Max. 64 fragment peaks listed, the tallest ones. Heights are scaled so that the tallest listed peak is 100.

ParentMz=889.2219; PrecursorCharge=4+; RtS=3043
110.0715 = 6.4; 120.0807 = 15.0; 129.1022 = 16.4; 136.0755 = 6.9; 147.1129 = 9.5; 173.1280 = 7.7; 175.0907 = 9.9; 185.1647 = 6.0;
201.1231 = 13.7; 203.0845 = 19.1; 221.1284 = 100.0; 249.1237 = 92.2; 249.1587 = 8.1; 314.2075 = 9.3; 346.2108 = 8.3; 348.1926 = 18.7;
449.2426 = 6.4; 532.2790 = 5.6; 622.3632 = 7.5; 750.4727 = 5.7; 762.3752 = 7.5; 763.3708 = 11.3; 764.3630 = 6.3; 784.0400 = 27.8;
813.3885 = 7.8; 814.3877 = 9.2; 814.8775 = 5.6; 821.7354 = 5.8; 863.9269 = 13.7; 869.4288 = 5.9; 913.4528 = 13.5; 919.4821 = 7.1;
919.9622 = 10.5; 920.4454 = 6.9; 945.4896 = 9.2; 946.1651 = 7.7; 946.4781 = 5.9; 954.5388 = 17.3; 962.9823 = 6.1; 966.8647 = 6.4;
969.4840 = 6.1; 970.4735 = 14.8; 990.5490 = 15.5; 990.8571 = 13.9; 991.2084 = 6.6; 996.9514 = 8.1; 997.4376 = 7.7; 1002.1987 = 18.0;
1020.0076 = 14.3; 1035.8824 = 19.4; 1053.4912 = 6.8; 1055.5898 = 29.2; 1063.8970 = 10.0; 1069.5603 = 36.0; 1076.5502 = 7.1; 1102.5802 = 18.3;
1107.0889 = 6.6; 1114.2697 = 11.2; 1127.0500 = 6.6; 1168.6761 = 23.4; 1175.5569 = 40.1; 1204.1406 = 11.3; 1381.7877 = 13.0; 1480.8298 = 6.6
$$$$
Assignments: {"147.1129": "y1", "346.2108": "y3", "622.3632": "y5", "954.5388": "y8", "1055.5898": "y9", "1168.6761": "y10", "1381.7877": "y12", "1480.8298": "y13", "1107.0889": "y19^2", "1204.1406": "y21^2", "945.4896": "y25^3", "1002.1987": "y27^3", "1035.8824": "y28^3", "1069.5603": "y29^3", "1102.5802": "y30^3", "249.1237": "b2", "348.1926": "b3", "449.2426": "b4", "129.1022": "y1-H2O", "532.2790": "b5-H2O", "221.1284": "a2", "173.1280": "int VT-CO", "201.1231": "int VT", "314.2075": "int VLT", "110.0715": "imm(H)", "120.0807": "imm(F)", "136.0755": "imm(Y)"}
Best match: TFVTTGLQDAIGHHFGYEVVNVLTGFKYIAQK (probable, 90%)
Mods: none
Chemical formula: C166H249N41O46
Error: +5.0 ppm
Intensity explained: 58%
Cleavages seen: 15 of 31
Species: Akkermansia muciniphila
Precursor neutral mass: 3552.858 Da
Stretches of unproven order: T1-F2, G6-L7, Q8-I11, G12-H13, H14-V19, N21-V22, G25-K27, Y28-I29, A30-Q31

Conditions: The origin of the sample is Akkermansia muciniphila ATCC BAA-835. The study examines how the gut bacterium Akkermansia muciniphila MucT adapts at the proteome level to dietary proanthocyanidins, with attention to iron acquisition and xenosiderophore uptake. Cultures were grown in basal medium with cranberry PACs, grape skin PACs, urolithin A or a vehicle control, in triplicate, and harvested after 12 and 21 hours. Sample details: strain: MucT (ATCC BAA-835); material: cells; medium: basal medium; treatment: vehicle control; time: 21 h. For digestion, trypsin was used. Fragment spectra were generated by HCD and measured on Orbitrap Exploris 480.